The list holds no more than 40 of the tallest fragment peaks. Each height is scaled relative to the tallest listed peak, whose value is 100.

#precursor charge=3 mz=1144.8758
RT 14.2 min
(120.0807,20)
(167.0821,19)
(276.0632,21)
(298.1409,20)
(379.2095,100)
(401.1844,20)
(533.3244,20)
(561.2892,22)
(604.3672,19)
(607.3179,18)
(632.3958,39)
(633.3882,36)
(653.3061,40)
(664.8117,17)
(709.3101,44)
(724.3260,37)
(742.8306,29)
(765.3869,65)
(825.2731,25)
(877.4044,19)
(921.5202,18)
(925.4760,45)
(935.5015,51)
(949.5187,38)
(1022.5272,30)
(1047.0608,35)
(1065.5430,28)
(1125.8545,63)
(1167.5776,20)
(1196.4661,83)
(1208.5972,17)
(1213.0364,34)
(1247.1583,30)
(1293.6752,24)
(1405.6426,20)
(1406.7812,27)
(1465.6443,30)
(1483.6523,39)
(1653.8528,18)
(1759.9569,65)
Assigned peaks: 379.2095 is y3; 607.3179 is y5; 765.3869 is y7; 935.5015 is y9; 1022.5272 is y10; 1293.6752 is y13; 1406.7812 is y14; 533.3244 is b2; 632.3958 is b3; 949.5187 is b6; 1208.5972 is b9; 1483.6523 is b11; 1465.6443 is b11-18; 921.5202 is a6; 298.1409 is int. PEA; 120.0807 is Imm-F
Candidate peptides:
* (tmtpro)-EVVTSEDGSDC(cam)PEAMDLGTLSGIGTLDGFR (confidence 0.90)
Formula: C137[13C]7H231N35[15N]2O55S2 | Bond coverage: 12 of 29 | Taxon: Homo sapiens | Order taken from the database: E1-V2, T4-E6, D7-S9, D10-C11, P12-D16, G18-L20, G22-I23, G24-T25, L26-D27, G28-R30

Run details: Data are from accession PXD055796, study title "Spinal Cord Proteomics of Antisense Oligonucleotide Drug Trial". The sample derives from Homo sapiens. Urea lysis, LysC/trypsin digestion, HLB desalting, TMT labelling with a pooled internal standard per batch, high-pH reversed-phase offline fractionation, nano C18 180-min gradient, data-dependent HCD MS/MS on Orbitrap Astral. Experimental condition: run type: fraction series; material: spinal cord tissue; extract: high-pH reversed-phase peptide fraction; fraction: 56. Digest: trypsin. Mass spectrometer Orbitrap Astral, fragmentation HCD.